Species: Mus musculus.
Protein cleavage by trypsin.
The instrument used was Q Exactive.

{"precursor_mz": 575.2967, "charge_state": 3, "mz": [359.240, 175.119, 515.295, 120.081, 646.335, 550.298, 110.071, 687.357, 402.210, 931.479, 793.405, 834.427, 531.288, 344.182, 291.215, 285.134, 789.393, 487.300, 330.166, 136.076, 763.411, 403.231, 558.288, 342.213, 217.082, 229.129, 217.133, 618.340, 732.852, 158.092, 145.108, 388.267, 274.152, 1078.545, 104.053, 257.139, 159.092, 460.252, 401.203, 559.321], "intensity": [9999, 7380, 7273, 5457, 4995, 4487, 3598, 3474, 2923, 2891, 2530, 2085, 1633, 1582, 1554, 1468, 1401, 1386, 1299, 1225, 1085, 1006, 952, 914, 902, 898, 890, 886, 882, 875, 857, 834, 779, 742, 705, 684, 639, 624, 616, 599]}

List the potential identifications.
(itraq4)-EQLMFPFHFLDR
Match confidence: 0.99
Next best: none in contention

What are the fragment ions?
imm(M) (104.053), imm(H) (110.071), imm(F) (120.081), tag ion (145.108), y(1)-17 (158.092), y(1) (175.119), internal-FH-28 (257.139), b(1) (274.152), internal-FH (285.134), y(5)(2+) (344.182), b(2) (402.210), y(3) (403.231), a(3) (487.300), b(3) (515.295), y(4) (550.298), a(4) (618.340), b(4) (646.335), y(5) (687.357), b(5) (793.405), y(6) (834.427), y(7) (931.479), y(8) (1078.545)

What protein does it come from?
Small ribosomal subunit protein uS9m (Mrps9, Q9D7N3), residues 305 to 316.

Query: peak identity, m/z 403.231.
The signal at m/z 403.231 corresponds to y(3), namely the last 3 residues (LDR), charge 1+.